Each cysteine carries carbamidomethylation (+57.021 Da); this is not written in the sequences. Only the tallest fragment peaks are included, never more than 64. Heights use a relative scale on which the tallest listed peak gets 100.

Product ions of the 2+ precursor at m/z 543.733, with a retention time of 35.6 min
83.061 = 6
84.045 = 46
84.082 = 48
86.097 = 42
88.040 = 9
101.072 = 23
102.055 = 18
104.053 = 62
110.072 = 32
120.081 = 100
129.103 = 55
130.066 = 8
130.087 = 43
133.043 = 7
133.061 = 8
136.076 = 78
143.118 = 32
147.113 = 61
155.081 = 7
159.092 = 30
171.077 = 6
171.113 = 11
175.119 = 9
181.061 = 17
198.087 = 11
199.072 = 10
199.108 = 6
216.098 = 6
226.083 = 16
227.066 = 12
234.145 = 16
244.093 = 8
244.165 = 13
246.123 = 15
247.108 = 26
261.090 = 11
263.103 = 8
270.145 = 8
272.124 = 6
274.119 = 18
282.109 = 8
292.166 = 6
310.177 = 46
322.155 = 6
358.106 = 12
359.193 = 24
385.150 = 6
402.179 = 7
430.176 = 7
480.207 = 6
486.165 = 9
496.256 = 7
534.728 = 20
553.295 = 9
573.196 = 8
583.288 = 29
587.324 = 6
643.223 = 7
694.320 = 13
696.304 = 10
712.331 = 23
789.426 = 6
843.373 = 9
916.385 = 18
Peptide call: QDMESWYK, firm
Modified residues: none
Formula: C48H67N11O16S
Share of listed intensity explained: 59%
Bond coverage: 6 of 7
Measured neutral mass: 1085.451 Da
Residues the ladder does not order: Q1-D2
Explained peaks: y1 147.113; y2 310.177; y3 496.256; y4 583.288; y5 712.331; y6 843.373; b2 244.093; y1-H2O 129.103; y1-NH3 130.087; y2-H2O 292.166; y5-H2O 694.320; b2-H2O 226.083; b2-NH3 227.066; b3-NH3 358.106; b4-H2O 486.165; b5-H2O 573.196; a1 101.072; a2 216.098; p-H2O(2+) 534.728; SW-CO internal 246.123; ME internal 261.090; SW internal 274.119; imm. E-H2O 84.045; imm. K-NH3 84.082; imm. D 88.040; imm. E 102.055; imm. M 104.053; imm. Y 136.076; imm. W 159.092

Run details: For digestion, trypsin was used. Fragmentation | HCD.